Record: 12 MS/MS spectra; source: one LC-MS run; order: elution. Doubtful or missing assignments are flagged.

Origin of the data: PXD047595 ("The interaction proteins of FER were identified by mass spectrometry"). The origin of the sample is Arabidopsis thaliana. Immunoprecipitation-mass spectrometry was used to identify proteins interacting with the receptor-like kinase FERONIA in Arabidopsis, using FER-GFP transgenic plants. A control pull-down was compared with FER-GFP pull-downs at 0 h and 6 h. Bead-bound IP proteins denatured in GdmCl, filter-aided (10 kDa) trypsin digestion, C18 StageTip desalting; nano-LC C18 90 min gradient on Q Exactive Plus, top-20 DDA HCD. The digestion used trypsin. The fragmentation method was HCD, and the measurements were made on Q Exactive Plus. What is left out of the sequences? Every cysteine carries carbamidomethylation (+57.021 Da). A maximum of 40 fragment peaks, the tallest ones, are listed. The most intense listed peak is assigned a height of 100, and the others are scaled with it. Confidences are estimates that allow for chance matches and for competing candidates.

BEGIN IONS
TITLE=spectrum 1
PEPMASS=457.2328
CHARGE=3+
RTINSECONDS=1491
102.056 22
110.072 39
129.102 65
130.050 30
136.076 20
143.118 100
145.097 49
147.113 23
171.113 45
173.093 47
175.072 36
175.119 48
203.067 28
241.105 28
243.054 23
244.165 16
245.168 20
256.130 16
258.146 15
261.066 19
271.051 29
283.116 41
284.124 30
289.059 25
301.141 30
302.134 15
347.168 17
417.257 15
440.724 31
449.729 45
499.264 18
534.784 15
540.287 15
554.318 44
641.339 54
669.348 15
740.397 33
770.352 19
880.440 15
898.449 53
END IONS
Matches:
  DSVAVGTADHNRK (99%)
Explained peaks:
y1-H2O 129.102
y8 898.449
y8++ 449.729
y4 554.318
H immonium 110.072
a2 175.072
y8-H2O++ 440.724
b3-H2O 284.124
b2 203.067
y1 147.113
y9++ 499.264
SVA internal 258.146
y5 669.348
y10++ 534.784
y8-H2O 880.440
y3 417.257
b3 302.134

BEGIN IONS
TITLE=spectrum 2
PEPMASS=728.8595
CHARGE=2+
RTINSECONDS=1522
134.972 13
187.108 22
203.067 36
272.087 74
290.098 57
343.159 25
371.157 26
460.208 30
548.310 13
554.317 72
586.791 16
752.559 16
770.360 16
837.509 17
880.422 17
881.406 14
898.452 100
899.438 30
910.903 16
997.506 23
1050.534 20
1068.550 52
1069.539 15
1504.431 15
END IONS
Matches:
  SDSVAVGTADHNRK (90%)
Explained peaks:
y8 898.452
b3-H2O 272.087
y4 554.317
b3 290.098
y10 1068.550
b2 203.067
b5 460.208
b4-H2O 371.157
y9 997.506
SV internal 187.108
y10-H2O 1050.534
y8-H2O 880.422
b9-H2O 770.360
y8-NH3 881.406

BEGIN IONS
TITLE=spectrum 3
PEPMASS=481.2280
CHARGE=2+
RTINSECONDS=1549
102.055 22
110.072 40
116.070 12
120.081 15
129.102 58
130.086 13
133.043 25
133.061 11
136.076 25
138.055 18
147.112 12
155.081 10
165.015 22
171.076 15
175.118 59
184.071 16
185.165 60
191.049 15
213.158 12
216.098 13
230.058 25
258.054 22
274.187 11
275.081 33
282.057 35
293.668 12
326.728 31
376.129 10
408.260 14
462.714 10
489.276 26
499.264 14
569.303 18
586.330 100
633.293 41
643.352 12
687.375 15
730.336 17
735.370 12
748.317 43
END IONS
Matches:
  CNTPSQVR (99%)
Explained peaks:
y5 586.330
y1 175.118
b2 275.081
y4 489.276
a1 133.043
b2-NH3 258.054
y5-NH3 569.303
y6 687.375
y5++ 293.668
y2 274.187
b3 376.129

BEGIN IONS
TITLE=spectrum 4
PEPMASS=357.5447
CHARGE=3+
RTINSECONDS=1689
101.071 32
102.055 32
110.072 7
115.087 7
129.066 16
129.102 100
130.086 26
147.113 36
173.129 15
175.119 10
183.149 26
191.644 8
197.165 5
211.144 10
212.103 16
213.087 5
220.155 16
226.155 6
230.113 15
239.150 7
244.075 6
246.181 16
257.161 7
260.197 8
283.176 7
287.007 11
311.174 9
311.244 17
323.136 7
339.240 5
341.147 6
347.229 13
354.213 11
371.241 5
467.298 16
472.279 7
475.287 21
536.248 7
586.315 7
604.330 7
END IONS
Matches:
  GAKPIEGATVK (99%)
Explained peaks:
y1-H2O 129.102
y1 147.113
a2 101.071
E immonium 102.055
y1-NH3 130.086
y5 475.287
b5 467.298
GAT-H2O internal 212.103
b2 129.066
y2 246.181
GAT internal 230.113
y3 347.229
b4 354.213
b3-H2O 239.150
b3 257.161
y6 604.330
y6-H2O 586.315
KPI internal 339.240

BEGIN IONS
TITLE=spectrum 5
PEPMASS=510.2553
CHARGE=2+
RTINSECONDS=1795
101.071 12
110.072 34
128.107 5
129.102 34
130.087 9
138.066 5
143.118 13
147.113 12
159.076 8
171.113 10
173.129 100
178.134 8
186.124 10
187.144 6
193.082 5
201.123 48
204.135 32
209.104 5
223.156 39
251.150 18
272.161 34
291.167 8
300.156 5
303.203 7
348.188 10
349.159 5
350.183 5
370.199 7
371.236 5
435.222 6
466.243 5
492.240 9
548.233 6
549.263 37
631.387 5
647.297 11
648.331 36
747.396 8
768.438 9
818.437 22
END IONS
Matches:
  TGTIVNDDGK (85%)
Explained peaks:
y1-H2O 129.102
y2 204.135
y1 147.113
y6 647.297
y2-H2O 186.124
y1-NH3 130.087
b2 159.076
y5 548.233

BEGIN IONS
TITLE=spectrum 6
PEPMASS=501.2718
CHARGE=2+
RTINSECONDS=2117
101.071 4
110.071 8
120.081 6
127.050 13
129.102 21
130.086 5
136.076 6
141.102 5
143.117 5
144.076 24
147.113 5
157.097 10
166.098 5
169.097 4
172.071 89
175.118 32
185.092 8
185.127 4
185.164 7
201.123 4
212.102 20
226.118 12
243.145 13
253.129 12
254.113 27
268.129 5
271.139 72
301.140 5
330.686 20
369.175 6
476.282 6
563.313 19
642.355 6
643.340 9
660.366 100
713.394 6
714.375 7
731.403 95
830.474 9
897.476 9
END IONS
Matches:
  NGVAPSTTVR (99%)
Explained peaks:
y6 660.366
y7 731.403
b2 172.071
b3 271.139
y1 175.118
b3-NH3 254.113
a2 144.076
GV-CO internal 129.102
y6++ 330.686
y5 563.313
a3 243.145
b3-H2O 253.129
GV internal 157.097
y6-NH3 643.340
y8 830.474
PS internal 185.092
y7-NH3 714.375
y4 476.282
y7-H2O 713.394
y6-H2O 642.355
AP-CO internal 141.102
AP internal 169.097
TV internal 201.123

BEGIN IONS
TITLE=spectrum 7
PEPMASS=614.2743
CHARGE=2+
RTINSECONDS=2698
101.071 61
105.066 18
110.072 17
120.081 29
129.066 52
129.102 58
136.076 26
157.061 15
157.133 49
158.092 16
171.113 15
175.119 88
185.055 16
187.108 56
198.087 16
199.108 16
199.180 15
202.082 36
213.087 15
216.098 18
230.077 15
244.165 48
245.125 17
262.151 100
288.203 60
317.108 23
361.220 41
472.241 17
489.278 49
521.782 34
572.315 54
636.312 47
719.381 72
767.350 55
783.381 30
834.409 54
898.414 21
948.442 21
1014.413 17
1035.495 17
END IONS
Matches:
  GASNDFM[+15.9949]QVSR (99%)
Explained peaks:
y2 262.151
y1 175.119
y6-CH4SO 719.381
a2 101.071
VS internal 187.108
y5-CH4SO 572.315
y7-CH4SO 834.409
b2 129.066
y4 489.278
y5 636.312
y3 361.220
SN internal 202.082
y6 783.381
F immonium 120.081
SND internal 317.108
y7 898.414
b3 216.098
y2-NH3 245.125
y1-NH3 158.092
b3-H2O 198.087
ND internal 230.077

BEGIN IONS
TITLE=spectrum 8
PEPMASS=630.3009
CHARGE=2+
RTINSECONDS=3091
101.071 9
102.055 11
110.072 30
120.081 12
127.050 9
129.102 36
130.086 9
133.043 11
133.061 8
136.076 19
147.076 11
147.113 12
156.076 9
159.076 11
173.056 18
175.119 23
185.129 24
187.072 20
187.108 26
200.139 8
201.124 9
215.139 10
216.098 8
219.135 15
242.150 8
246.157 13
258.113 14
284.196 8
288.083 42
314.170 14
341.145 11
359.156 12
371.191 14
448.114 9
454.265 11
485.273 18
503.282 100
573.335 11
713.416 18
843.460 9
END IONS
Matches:
  GDDVCPIPGTTK (90%)
Explained peaks:
y5 503.282
b3 288.083
y1-H2O 129.102
b2 173.056
y7 713.416
y5-H2O 485.273
y1 147.113
C(cam) immonium 133.043
y1-NH3 130.086

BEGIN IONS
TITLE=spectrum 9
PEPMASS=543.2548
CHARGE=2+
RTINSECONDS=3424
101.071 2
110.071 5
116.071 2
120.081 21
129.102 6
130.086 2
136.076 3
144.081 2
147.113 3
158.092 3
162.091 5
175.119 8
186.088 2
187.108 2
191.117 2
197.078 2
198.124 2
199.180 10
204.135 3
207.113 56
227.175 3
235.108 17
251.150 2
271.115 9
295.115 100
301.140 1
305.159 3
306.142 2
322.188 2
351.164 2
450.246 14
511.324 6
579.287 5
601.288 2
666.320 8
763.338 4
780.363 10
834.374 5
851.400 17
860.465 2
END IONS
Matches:
  SFANSEGAFR (99%)
Explained peaks:
a2 207.113
F immonium 120.081
y8 851.400
b2 235.108
y4 450.246
y7 780.363
y1 175.119
y6 666.320
y8-NH3 834.374
y5 579.287
y7-NH3 763.338
y1-NH3 158.092
y2-NH3 305.159
b3 306.142
AN internal 186.088
y2 322.188

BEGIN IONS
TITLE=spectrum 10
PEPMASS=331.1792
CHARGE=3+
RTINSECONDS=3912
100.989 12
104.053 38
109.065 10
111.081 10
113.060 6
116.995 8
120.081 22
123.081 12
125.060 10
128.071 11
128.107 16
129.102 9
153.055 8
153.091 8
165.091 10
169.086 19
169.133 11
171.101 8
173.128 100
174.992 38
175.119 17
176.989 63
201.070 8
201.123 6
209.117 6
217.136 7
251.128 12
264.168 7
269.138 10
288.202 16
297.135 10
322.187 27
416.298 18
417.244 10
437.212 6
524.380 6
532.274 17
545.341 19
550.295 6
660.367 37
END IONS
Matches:
  SIMDELRK (98%)
Explained peaks:
a2 173.128
M immonium 104.053
y5 660.367
y4 545.341
y3 416.298
y1-H2O 129.102
y4-H2O++ 264.168
b2 201.123

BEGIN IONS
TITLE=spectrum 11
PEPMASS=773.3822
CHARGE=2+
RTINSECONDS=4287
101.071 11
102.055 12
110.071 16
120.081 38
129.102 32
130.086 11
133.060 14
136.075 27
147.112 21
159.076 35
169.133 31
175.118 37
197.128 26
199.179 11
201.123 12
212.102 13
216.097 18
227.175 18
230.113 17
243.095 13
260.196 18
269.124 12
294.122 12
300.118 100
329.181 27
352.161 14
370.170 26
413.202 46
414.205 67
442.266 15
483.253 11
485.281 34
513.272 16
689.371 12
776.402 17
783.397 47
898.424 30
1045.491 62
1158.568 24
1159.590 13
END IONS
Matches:
  TGAGTIFDSGTVYTR (99%)
Explained peaks:
y9 1045.491
y7 783.397
F immonium 120.081
y1 175.118
b2 159.076
y8 898.424
Y immonium 136.075
b5-H2O 370.170
y10 1158.568
b3 230.113
b3-H2O 212.102
b4-H2O 269.124
b6-H2O 483.253

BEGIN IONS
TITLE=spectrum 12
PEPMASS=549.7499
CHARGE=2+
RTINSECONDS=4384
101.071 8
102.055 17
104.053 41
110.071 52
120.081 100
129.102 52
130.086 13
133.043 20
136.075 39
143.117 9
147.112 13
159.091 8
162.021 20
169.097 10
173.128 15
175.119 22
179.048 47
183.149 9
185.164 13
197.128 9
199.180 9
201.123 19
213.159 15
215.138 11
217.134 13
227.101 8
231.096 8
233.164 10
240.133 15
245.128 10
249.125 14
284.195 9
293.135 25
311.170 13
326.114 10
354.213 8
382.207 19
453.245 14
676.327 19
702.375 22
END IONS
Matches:
  KGVDEFPFC (70%)
Explained peaks:
F immonium 120.081
y1 179.048
C(cam) immonium 133.043
b4-H2O 382.207
b6 676.327
E immonium 102.055
b2-NH3 169.097
y2 326.114